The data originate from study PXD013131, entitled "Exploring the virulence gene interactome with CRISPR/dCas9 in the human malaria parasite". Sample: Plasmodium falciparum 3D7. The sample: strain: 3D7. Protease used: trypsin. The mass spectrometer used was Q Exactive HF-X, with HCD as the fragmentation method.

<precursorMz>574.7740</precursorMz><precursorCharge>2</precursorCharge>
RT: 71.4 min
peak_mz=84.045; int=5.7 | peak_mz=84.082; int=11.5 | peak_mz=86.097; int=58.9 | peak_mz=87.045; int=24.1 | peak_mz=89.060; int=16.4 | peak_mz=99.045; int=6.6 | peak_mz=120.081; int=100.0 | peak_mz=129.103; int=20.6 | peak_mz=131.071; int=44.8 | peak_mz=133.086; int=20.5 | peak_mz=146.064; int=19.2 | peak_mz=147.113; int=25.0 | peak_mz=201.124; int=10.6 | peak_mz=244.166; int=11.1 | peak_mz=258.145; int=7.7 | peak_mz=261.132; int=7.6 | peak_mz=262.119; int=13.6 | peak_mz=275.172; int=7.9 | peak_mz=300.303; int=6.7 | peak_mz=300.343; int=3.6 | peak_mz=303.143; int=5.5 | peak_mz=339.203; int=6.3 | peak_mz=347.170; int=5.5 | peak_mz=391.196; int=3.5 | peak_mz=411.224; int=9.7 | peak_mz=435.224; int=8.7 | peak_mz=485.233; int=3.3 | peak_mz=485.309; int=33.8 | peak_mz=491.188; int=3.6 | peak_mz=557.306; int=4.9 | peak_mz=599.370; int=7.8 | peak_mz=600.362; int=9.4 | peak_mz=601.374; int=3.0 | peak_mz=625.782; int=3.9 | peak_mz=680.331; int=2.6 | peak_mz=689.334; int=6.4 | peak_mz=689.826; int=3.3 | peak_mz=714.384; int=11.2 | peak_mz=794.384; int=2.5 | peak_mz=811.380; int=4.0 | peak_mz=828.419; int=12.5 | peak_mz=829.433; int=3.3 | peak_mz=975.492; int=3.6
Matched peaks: 84.045 is Imm-Q-NH3, 84.082 is Imm-K-NH3, 86.097 is Imm-L/I, 120.081 is Imm-F, 129.103 is y1-H2O, 146.064 is a1, 147.113 is y1, 258.145 is y2-NH3, 262.119 is internal-FN, 275.172 is y2, 339.203 is internal-PLQ, 485.309 is y4, 491.188 is internal-FNND, 714.384 is y6, 828.419 is y7, 975.492 is y8
First choice: [Acetyl]-MFNNDPLQK (prob. 99%)
Modifications: acetylation on the N-terminus | Theoretical neutral mass: 1147.5332 Da | Matched intensity: 59% | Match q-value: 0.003 | Protein: Serine hydroxymethyltransferase (SHMT, Q8I566) | Taxon: Plasmodium falciparum | Residues whose order the peaks leave open: N4-D5, P6-L7